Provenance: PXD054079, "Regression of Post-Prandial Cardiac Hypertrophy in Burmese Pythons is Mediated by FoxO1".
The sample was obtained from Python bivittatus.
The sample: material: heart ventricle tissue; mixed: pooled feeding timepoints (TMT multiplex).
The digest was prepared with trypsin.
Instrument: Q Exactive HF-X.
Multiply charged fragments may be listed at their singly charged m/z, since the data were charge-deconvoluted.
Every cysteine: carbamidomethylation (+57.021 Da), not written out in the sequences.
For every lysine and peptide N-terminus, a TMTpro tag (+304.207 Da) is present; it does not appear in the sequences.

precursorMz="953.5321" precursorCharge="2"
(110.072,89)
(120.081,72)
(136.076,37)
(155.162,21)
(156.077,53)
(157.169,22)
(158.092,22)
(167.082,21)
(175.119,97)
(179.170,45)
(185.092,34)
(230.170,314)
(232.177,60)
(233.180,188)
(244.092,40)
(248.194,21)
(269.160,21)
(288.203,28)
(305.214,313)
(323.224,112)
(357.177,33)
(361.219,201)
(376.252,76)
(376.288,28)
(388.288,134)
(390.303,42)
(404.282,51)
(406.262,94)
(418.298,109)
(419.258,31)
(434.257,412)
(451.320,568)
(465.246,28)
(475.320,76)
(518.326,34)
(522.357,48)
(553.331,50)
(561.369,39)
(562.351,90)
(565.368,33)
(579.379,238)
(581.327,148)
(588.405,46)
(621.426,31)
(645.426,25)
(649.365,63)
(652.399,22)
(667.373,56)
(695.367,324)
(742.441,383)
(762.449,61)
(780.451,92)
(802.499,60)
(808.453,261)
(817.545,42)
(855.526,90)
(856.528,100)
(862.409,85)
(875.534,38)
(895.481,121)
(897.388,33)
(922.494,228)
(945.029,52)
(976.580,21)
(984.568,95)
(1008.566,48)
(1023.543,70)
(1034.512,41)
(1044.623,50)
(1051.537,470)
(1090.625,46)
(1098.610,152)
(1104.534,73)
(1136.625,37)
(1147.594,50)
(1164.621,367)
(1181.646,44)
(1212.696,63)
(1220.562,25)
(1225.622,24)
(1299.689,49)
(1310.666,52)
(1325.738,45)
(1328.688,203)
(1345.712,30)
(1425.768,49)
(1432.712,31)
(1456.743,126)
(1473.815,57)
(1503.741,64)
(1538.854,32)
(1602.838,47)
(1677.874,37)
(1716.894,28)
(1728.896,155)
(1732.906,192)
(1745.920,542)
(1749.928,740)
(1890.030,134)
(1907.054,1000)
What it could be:
1. EFNLNELYQK (very high, 99%)
Mods: only the fixed ones
Elemental formula: C75[13C]14H138N16[15N]4O25
Calculated monoisotopic mass: 1905.0493 Da
Precursor error: +0.2 ppm
Intensity explained: 42%
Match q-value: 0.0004
Protein match: Thioredoxin-related transmembrane protein 2 (TMX2, A0A9F2KU79)
Position in protein: 254-263
Precursor neutral mass: 1905.050 Da
Assigned peaks:
- Imm-F, 120.081
- Imm-Y, 136.076
- cleaved tag, 305.214
- internal-LNE, 357.177
- a1, 406.262
- b1, 434.257
- y1, 451.320
- a2, 553.331
- y2-H2O, 561.369
- y2-NH3, 562.351
- y2, 579.379
- b2, 581.327
- a3, 667.373
- b3, 695.367
- y3, 742.441
- a4, 780.451
- b4, 808.453
- y4, 855.526
- b5, 922.494
- y5, 984.568
- a6, 1023.543
- b6-NH3, 1034.512
- b6, 1051.537
- y6, 1098.610
- a7, 1136.625
- b7-NH3, 1147.594
- b7, 1164.621
- b8-NH3, 1310.666
- y8, 1325.738